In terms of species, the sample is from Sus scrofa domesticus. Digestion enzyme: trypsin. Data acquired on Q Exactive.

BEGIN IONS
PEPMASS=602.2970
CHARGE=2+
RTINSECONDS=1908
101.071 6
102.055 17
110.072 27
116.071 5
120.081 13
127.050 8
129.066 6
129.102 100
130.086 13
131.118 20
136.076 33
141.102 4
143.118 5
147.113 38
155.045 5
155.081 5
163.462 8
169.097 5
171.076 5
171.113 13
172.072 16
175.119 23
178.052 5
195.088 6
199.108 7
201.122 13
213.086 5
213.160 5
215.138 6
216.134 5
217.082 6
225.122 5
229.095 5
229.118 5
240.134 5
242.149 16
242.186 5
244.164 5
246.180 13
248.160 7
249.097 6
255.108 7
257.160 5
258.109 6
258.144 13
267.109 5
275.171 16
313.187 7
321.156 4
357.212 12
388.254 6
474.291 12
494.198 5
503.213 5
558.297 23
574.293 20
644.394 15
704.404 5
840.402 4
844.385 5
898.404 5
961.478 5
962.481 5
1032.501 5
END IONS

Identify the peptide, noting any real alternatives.
1) GNGDSEGIVEVK - 0.99

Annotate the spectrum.
imm E (102.055); y1-H2O (129.102); y1-NH3 (130.086); y1 (147.113); b2-NH3 (155.045); b2 (172.072); b3 (229.095); y2 (246.180); y3-H2O (357.212); y4 (474.291); y6 (644.394); y10 (1032.501)

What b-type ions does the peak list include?
b2 and b3.